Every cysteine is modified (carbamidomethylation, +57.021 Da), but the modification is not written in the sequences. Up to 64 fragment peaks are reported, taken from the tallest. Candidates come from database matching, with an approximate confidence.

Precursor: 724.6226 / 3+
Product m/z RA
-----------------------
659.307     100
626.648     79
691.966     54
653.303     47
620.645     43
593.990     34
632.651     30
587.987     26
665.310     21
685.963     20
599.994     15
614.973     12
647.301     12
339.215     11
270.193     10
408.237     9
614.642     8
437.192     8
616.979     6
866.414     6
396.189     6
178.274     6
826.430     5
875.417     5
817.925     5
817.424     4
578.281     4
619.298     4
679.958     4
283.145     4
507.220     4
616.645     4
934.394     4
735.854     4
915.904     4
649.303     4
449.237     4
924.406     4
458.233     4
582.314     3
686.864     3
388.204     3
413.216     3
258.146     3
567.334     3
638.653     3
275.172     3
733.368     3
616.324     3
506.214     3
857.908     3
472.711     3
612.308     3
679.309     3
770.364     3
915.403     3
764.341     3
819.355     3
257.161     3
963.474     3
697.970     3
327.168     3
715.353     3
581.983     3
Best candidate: RLS[Phospho]S[Phospho]LRAS[Phospho]TS[Phospho]KSESSQK [favoured] or RLS[Phospho]S[Phospho]LRAS[Phospho]T[Phospho]SKSESSQK [outside chance] or RLS[Phospho]S[Phospho]LRAS[Phospho]TSKS[Phospho]ESSQK [outside chance]
The doubt is over which residue is modified.
Peak annotations for the first candidate:
257.161 → y2-H2O
258.146 → y2-NH3
270.193 → b2
275.172 → y2
339.215 → b3-H3PO4
388.204 → b6-H3PO4²⁺
437.192 → b3
449.237 → y4
472.711 → b7²⁺
506.214 → b4-H3PO4
507.220 → b8-H3PO4²⁺
578.281 → y5
619.298 → b5-H3PO4
647.301 → y6-H2O
665.310 → y6
679.309 → y12-H3PO4²⁺
691.966 → parent-H3PO4³⁺
735.854 → y13-H3PO4²⁺
819.355 → y14-H3PO4²⁺
963.474 → y9-H3PO4

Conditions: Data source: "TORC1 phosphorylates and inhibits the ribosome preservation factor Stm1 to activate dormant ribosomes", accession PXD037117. Organisms in this study: Saccharomyces cerevisiae and Homo sapiens. Conditions of this sample: extract: phosphopeptides (Fe(III)-IMAC enrichment). MS instrument: Orbitrap Fusion Lumos.